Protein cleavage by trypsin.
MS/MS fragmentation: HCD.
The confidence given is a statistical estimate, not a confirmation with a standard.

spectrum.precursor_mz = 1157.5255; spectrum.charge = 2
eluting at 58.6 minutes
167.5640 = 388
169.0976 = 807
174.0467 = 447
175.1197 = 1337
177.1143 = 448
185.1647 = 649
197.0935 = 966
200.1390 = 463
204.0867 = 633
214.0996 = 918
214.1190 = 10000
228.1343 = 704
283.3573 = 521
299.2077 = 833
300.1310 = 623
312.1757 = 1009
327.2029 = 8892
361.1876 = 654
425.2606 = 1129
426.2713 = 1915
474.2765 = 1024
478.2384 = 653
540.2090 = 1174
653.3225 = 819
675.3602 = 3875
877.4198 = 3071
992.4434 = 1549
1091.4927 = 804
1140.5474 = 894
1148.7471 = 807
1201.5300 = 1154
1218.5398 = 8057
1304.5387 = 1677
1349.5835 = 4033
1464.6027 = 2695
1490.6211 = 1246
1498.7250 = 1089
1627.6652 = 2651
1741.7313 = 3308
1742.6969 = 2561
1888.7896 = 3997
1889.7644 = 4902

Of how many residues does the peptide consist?
Length: 19 residues.

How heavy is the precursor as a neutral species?
2313.036 Da, the result of (m/z minus 1.00728) times 2.

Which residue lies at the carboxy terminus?
R (arginine).

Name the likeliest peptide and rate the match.
- VNIVFNYDMPEDSDSYLHR (99%)

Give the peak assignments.
  175.1197 y1+
  312.1757 y2+
  425.2606 y3+
  675.3602 y5+
  877.4198 y7+
  992.4434 y8+
  1218.5398 y10+
  1349.5835 y11+
  1464.6027 y12+
  1627.6652 y13+
  1741.7313 y14+
  1888.7896 y15+
  214.1190 b2+
  327.2029 b3+
  426.2713 b4+
  1889.7644 b16+
  1201.5300 y10-NH3+
  197.0935 b2-NH3+
  299.2077 a3+
  200.1390 int NI-CO
  228.1343 int NI
  361.1876 int VFN
  540.2090 int FNYD

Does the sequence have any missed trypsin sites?
No.

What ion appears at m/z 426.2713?
Identity of m/z 426.2713: b4+ - the first 4 residues (VNIV), charge 1+.

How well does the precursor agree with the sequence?
The calculated m/z comes out at 1157.5259, for an error of -0.3 ppm.